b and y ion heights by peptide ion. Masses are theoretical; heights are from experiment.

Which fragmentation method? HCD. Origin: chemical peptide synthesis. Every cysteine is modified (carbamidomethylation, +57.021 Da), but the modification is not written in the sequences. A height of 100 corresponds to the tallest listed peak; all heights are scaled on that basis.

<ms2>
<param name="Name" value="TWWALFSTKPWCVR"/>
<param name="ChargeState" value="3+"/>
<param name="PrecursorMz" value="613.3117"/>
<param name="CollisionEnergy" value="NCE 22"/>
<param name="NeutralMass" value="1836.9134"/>
<mz>175.119 288.134 474.214 517.266 545.251 590.800 647.342 682.861 717.350 775.900 868.940</mz>
<intensity>2.7 30.5 1.8 4.5 3.1 8.3 10.7 25.1 5.7 100.0 2.4</intensity>
<ann>"y1" "b2" "b3" "y8²⁺" "b4" "y9²⁺" "y10²⁺" "y11²⁺" "y5" "y12²⁺" "y13²⁺"</ann>
</ms2>

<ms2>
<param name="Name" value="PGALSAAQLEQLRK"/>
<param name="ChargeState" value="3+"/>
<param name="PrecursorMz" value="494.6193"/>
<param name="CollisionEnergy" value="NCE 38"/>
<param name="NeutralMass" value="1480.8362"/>
<mz>147.113 155.081 226.119 272.682 303.214 339.203 393.745 416.298 426.235 457.775 493.293 497.272 528.812 544.357 568.309 572.328 628.870 664.388 668.373 673.399 692.899 696.367 786.483 914.542 985.579 1056.616 1143.648</mz>
<intensity>18.2 48.8 69.7 3.2 15.6 32.6 7.6 15.4 20.2 5.7 8.5 55.9 6.7 58.0 23.3 12.3 3.7 3.6 3.4 100.0 5.7 14.9 97.2 32.6 31.0 16.7 19.9</intensity>
<ann>"y1" "b2" "b3" "y4²⁺" "y2" "b4" "y6²⁺" "y3" "b5" "y7²⁺" "y8²⁺" "b6" "y9²⁺" "y4" "b7" "y10²⁺" "y11²⁺" "y12²⁺" "b13²⁺" "y5" "y13²⁺" "b8" "y6" "y7" "y8" "y9" "y10"</ann>
</ms2>

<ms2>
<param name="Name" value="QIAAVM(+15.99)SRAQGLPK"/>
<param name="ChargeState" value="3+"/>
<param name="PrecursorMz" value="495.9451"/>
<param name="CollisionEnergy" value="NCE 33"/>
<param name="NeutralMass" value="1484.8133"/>
<mz>147.113 242.150 244.166 313.187 357.250 385.238 414.271 428.754 502.271 551.805 587.324 622.843 670.361 679.385 856.500 1003.535 1102.604</mz>
<intensity>12.2 6.5 100.0 1.5 1.4 1.0 2.5 8.0 27.3 46.4 41.2 69.4 8.5 3.7 2.7 3.1 0.9</intensity>
<ann>"y1" "b2" "y2" "b3" "y3" "y7²⁺" "y4" "y8²⁺" "y9²⁺" "y10²⁺" "y11²⁺" "y12²⁺" "b13²⁺" "y13²⁺" "y8" "y9" "y10"</ann>
</ms2>

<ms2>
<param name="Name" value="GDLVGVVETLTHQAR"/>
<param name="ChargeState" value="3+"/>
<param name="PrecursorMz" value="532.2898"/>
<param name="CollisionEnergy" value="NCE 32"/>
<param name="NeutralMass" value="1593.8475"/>
<mz>173.056 175.119 246.156 286.140 363.206 374.215 385.208 413.730 478.251 511.274 527.786 541.298 577.320 605.831 612.321 655.365 725.405 826.453 955.496 1054.564</mz>
<intensity>7.2 5.4 3.4 55.2 4.2 11.7 8.0 15.4 17.8 24.5 46.0 3.2 10.1 100.0 35.8 26.0 25.3 29.5 41.8 17.4</intensity>
<ann>"b2" "y1" "y2" "b3" "y6²⁺" "y3" "b4" "y7²⁺" "y8²⁺" "y4" "y9²⁺" "b6" "y10²⁺" "y11²⁺" "y5" "y12²⁺" "y6" "y7" "y8" "y9"</ann>
</ms2>

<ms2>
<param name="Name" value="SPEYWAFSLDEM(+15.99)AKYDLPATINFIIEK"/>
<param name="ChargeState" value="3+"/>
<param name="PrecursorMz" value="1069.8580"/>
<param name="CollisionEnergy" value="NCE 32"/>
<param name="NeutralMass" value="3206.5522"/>
<mz>147.113 185.092 276.155 314.135 389.239 477.198 502.324 649.392 663.277 734.314 763.435 881.383 977.567 1145.656 1273.148 1373.767 1536.831</mz>
<intensity>15.4 41.3 20.9 100.0 32.6 51.6 10.8 13.3 30.8 29.4 24.8 16.5 12.2 59.9 13.0 12.6 14.3</intensity>
<ann>"y1" "b2" "y2" "b3" "y3" "b4" "y4" "y5" "b5" "b6" "y6" "b7" "y8" "y10" "y22²⁺" "y12" "y13"</ann>
</ms2>

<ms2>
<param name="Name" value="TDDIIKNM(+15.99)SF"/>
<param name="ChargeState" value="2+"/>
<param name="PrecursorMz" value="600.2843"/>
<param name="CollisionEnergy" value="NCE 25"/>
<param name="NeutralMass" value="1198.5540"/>
<mz>166.086 217.082 253.118 332.109 400.154 434.733 445.193 474.229 514.197 517.745 549.760 558.277 642.292 686.372 755.376 800.415 868.460 947.450 983.487 1034.482 1098.514</mz>
<intensity>24.7 30.5 25.0 75.8 1.9 1.6 42.2 8.5 9.0 10.1 2.5 16.4 70.0 2.3 100.0 5.4 25.0 17.8 37.6 11.7 8.3</intensity>
<ann>"y1" "b2" "y2" "b3" "y3" "y7²⁺" "b4" "b8²⁺" "y4" "b9²⁺" "y9²⁺" "b5" "y5" "b6" "y6" "b7" "y7" "b8" "y8" "b9" "y9"</ann>
</ms2>

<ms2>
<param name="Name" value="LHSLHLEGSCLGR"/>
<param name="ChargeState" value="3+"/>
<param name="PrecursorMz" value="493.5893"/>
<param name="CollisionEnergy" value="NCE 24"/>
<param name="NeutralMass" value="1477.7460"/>
<mz>175.119 232.140 251.150 294.666 338.182 345.224 351.208 415.730 444.240 446.221 451.266 505.255 514.751 567.772 571.293 588.325 614.809 649.309 683.338 778.351 891.435</mz>
<intensity>5.1 5.2 41.1 18.5 9.4 4.9 9.0 27.6 7.7 13.4 3.8 6.7 20.3 3.5 4.4 19.4 100.0 39.9 27.6 37.8 15.9</intensity>
<ann>"y1" "y2" "b2" "b5²⁺" "b3" "y3" "b6²⁺" "b7²⁺" "b8²⁺" "y8²⁺" "b4" "y4" "y9²⁺" "b10²⁺" "y10²⁺" "b5" "y11²⁺" "y6" "y12²⁺" "y7" "y8"</ann>
</ms2>

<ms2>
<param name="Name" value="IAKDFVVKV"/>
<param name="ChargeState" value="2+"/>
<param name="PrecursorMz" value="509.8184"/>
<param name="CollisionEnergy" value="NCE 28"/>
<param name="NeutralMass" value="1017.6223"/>
<mz>118.086 185.128 246.181 313.223 337.697 345.250 387.231 417.758 428.250 444.318 451.279 453.276 575.319 591.386 674.387 706.413 773.456 834.508 901.551 905.545</mz>
<intensity>7.0 35.0 88.2 6.0 1.9 21.7 0.7 83.2 19.9 5.6 11.0 78.0 14.2 19.0 56.7 49.9 100.0 70.9 3.6 58.4</intensity>
<ann>"y1" "b2" "y2" "b3" "b6²⁺" "y3" "b7²⁺" "y7²⁺" "b4" "y4" "b8²⁺" "y8²⁺" "b5" "y5" "b6" "y6" "b7" "y7" "b8" "y8"</ann>
</ms2>

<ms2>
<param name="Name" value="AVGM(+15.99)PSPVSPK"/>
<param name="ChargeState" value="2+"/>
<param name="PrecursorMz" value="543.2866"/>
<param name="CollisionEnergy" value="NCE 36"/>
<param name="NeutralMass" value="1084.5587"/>
<mz>147.113 171.113 228.134 244.166 264.163 331.198 356.205 375.170 429.723 430.266 527.319 559.254 614.351 711.404 858.439 915.460</mz>
<intensity>4.4 16.3 49.8 21.7 0.8 22.2 8.7 7.1 1.6 0.9 34.0 0.3 8.8 100.0 1.7 12.1</intensity>
<ann>"y1" "b2" "b3" "y2" "y5²⁺" "y3" "y7²⁺" "b4" "y8²⁺" "y4" "y5" "b6" "y6" "y7" "y8" "y9"</ann>
</ms2>